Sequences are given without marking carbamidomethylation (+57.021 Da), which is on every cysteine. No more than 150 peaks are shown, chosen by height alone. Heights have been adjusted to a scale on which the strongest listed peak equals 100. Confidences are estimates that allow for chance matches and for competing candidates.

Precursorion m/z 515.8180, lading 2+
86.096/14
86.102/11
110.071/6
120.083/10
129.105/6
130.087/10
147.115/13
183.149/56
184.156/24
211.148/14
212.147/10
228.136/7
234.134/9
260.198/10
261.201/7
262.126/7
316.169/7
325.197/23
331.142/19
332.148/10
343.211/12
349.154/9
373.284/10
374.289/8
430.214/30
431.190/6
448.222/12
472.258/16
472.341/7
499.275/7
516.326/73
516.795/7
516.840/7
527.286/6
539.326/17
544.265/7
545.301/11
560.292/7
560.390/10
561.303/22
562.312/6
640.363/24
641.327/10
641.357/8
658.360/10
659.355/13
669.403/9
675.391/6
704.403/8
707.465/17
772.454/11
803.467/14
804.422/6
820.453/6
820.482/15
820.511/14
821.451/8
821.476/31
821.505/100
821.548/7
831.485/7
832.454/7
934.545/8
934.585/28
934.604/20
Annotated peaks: [(183.149, "a(2)"), (331.142, "internal NFS-18"), (472.258, "b(4)"), (820.482, "y(7)"), (211.148, "b(2)"), (803.467, "y(7)-17"), (86.096, "immonium L/I"), (147.115, "y(1)"), (448.222, "internal NFSV"), (130.087, "y(1)-17"), (260.198, "y(2)"), (373.284, "y(3)"), (120.083, "immonium F"), (332.148, "internal NFS-18 iso1"), (641.327, "b(6)-17"), (658.360, "b(6)"), (349.154, "internal NFS"), (472.341, "y(4)")]
Top hit: PINFSVILK
Match probability: 0.85
Modified residues: none
Chemical formula: C50H83N11O12
Monoisotopic mass: 1029.6223 Da
Mass error: -0.8 ppm
Measured neutral mass: 1029.621 Da
Order not shown by the fragments: P1-I2, N3-F4

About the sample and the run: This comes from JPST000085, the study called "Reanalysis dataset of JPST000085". Species: Homo sapiens. Conditions of this sample: strain: 585A1 induced pluripotent stem cell line; material: cells. The enzyme used for digestion was trypsin. Mass spectrometer used: TripleTOF 5600.